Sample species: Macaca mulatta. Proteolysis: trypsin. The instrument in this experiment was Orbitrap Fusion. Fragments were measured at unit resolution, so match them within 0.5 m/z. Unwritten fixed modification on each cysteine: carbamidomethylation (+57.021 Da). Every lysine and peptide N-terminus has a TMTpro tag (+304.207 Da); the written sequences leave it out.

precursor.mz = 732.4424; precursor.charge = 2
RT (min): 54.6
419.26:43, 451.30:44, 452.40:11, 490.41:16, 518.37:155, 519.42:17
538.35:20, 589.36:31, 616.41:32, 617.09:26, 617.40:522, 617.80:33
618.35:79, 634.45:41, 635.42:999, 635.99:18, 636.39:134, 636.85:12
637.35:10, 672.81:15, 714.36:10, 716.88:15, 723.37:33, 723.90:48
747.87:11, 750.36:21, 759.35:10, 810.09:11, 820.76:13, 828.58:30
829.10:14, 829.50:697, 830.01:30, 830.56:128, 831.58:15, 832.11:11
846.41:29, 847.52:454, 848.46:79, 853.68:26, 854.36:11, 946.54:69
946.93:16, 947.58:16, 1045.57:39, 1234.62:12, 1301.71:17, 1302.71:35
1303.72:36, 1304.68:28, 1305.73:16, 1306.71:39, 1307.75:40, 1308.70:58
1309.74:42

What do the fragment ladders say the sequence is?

Neutral mass 1462.870 Da (precursor m/z 732.4424, 2+).

y-ion ladder, read starting at the C-terminus, from H2O plus a proton (19.018):
y1 451.30: +432.28 = K(+304.21)
y2 538.35: +87.05 = S
y3 635.42: +97.07 = P
y4 750.36: +114.94 = D
y5 847.52: +97.16 = P
y6 946.54: +99.02 = V
y7 1045.57: +99.03 = V
MH+ exceeds the last y ion by 418.31, corresponding to N with the terminal +304.21

In the b series, reading runs from the N-terminus and begins at a proton (1.007):
b1 419.26: +418.25 = N with the terminal +304.21
b2 518.37: +99.11 = V
b3 617.40: +99.03 = V
b5 829.50: +212.10 = a gap consistent with D + P, or L/I + V
Step from the final b ion to the whole peptide (MH+ - H2O): 616.37 = a gap, not read here

Assigned peptide NVVPDPSK, theoretical mass 1462.864 Da.

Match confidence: very high, 99%
Identified fragments: b1 (419.26); y1 (451.30); y1 isotope (452.40); b2 (518.37); b2 isotope (519.42); y2 (538.35); a3 (589.36); b3 (617.40); y3 (635.42); p-H2O++ (723.37); y4 (750.36); b5 (829.50); y5 (847.52); y5 isotope (848.46); y6 (946.54); y7 (1045.57)